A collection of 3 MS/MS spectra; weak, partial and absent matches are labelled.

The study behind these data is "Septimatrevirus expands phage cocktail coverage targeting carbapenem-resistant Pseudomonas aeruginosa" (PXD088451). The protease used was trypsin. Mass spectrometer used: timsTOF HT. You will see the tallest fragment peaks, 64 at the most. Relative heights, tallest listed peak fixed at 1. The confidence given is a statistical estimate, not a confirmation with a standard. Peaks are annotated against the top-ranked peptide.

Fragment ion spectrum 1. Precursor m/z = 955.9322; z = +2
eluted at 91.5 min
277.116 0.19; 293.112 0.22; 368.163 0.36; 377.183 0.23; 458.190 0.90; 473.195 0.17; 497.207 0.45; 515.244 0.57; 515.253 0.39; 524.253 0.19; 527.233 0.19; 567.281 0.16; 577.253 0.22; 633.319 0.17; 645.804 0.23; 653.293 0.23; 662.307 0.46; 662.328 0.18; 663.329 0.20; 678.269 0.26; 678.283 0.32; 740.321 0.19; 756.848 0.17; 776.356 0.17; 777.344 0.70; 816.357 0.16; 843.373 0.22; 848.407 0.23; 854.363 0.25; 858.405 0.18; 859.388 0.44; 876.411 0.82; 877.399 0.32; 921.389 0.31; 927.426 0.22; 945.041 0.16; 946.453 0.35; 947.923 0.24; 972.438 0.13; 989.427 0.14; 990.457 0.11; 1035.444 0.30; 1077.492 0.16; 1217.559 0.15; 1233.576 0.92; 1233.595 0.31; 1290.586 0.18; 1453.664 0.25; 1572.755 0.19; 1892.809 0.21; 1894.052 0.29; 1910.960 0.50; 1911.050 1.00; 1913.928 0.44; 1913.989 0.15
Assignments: 293.11 is y(2)-H2O, 368.16 is internal-GYF, 377.18 is internal-GVGY, 458.19 is y(3), 497.21 is internal-GYFE, 515.24 is b(5), 662.31 is b(6), 678.28 is y(5), 777.34 is b(7), 816.36 is y(7)-H2O, 858.41 is b(8)-H2O, 859.39 is b(8)-NH3, 876.41 is b(8), 921.39 is y(8), 972.44 is b(9)-H2O, 990.46 is b(9), 1035.44 is y(9), 1077.49 is b(10), 1233.58 is b(12), 1290.59 is b(13), 1453.66 is b(14)
Possible identities:
1. TGENIFDVNSGVGYFEY (high, 99%)
Explained intensity: 48%
Cleavages seen: 9 of 16
Protein: Phage protein (A0A6M4B7L0)
Specificity: one end was not made by the enzyme

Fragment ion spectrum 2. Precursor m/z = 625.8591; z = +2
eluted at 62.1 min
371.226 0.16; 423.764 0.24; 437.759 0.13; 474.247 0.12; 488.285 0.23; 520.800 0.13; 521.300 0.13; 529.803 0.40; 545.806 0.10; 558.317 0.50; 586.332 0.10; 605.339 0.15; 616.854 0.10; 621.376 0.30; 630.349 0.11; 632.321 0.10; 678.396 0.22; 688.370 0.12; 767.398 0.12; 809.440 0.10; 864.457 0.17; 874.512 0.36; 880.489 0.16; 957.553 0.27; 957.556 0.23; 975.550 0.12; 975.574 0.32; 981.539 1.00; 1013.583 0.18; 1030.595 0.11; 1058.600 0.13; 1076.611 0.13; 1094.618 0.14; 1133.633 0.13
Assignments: 371.23 is b(3), 437.76 is b(8)++, 488.29 is b(9)++, 529.80 is b(10)-H2O++, 558.32 is b(11)-H2O++, 616.85 is precursor-H2O++, 621.38 is b(5), 630.35 is y(7), 678.40 is b(6), 767.40 is y(8), 874.51 is b(8), 880.49 is y(9), 957.55 is b(9)-H2O, 975.57 is b(9), 981.54 is y(10), 1058.60 is b(10)-H2O, 1076.61 is b(10), 1094.62 is y(11), 1133.63 is b(11)
Possible identities:
1. [Carbamidomethyl]-VITIHGPVTTGV (medium, 75%)

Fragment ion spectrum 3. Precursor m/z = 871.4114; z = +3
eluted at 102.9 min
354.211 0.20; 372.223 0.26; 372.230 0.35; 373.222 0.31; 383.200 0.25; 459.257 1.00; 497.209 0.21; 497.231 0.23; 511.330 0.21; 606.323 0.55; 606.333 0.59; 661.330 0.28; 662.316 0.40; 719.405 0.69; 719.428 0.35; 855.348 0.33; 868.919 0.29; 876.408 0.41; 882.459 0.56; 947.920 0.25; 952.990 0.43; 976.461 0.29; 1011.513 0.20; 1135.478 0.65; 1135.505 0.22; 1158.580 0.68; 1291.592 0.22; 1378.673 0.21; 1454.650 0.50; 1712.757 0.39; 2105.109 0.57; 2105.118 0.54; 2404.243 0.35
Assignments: 354.21 is y(3)-H2O, 372.22 is y(3), 459.26 is y(4), 497.23 is b(5)-H2O, 606.32 is y(5), 661.33 is y(10)++, 662.32 is b(6), 719.41 is y(6), 868.92 is y(15)++, 876.41 is b(8), 882.46 is y(7), 1011.51 is y(8), 1135.48 is b(11), 1158.58 is y(9), 1291.59 is b(13), 1378.67 is y(11), 1454.65 is b(14), 1712.76 is b(16)-H2O
Possible identities:
1. TGENIFDVN[Deamidated]SGVGYFEYIFSPQK (fairly high, 90%)
Explained intensity: 60%
Cleavages seen: 12 of 22
Protein: Phage protein (A0A6M4B7L0)